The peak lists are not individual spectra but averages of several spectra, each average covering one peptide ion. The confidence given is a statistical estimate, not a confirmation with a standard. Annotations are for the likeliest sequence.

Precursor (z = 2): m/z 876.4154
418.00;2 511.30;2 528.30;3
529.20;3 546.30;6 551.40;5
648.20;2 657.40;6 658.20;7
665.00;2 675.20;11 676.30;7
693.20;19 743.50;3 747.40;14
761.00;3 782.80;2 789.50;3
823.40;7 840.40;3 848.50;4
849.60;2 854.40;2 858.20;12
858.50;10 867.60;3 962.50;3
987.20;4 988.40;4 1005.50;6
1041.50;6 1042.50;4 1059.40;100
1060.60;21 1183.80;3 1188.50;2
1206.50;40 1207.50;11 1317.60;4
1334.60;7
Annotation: [(1059.40, "y(10)"), (1206.50, "y(11)"), (1060.60, "y(10) 13C"), (693.20, "b(6)"), (747.40, "y(7)"), (1207.50, "y(11) 13C"), (675.20, "b(6)-H2O"), (1334.60, "y(12)"), (1041.50, "y(10)-H2O"), (546.30, "b(5)"), (1005.50, "b(9)"), (551.40, "y(5)"), (848.50, "y(8)"), (1317.60, "y(12)-NH3"), (867.60, "precursor-H2O²⁺"), (528.30, "b(5)-H2O"), (962.50, "y(9)"), (761.00, "y(13)²⁺"), (789.50, "y(14)²⁺"), (418.00, "b(4)"), (849.60, "y(8) 13C"), (1188.50, "y(11)-H2O")]
ID: SSGWQFPNTPVTSSEK - confident
PTMs: none
Chemical formula: C77H114N20O27
Share of listed intensity explained: 77%
Species: Schizosaccharomyces pombe
Residues the ladder does not order: P10-V11, T12-K16

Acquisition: The sample is from Schizosaccharomyces pombe. Fragmented using CID. MS2 resolution: low (0.5 m/z tolerance).